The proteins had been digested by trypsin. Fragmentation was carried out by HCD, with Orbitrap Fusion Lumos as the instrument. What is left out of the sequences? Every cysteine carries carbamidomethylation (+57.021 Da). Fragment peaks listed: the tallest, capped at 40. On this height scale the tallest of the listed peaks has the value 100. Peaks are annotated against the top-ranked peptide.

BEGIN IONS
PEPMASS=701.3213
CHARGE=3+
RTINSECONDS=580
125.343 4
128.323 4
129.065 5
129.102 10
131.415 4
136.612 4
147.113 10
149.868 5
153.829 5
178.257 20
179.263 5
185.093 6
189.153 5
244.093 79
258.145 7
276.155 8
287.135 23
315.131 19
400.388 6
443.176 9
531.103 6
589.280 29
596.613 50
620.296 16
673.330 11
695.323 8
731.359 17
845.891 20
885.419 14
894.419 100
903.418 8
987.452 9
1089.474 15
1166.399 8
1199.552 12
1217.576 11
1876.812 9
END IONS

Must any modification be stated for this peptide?
None.

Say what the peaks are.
[(894.419, "y17++"), (244.093, "b3"), (589.280, "y5"), (287.135, "a4"), (845.891, "y16++"), (315.131, "b4"), (731.359, "y7"), (620.296, "y18+++"), (1089.474, "y11"), (885.419, "y17-H2O++"), (1199.552, "b12"), (673.330, "y13++"), (1217.576, "y12"), (129.102, "y1-H2O"), (147.113, "y1"), (987.452, "y19++"), (443.176, "internal PSEE"), (903.418, "y9"), (276.155, "y2"), (695.323, "parent-H2O+++"), (258.145, "y2-H2O"), (185.093, "internal PS"), (129.065, "b2")]

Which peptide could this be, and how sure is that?
AGDAPSEEKKGEGDAAPSEEK
Conf.: 0.99
Also possible: none close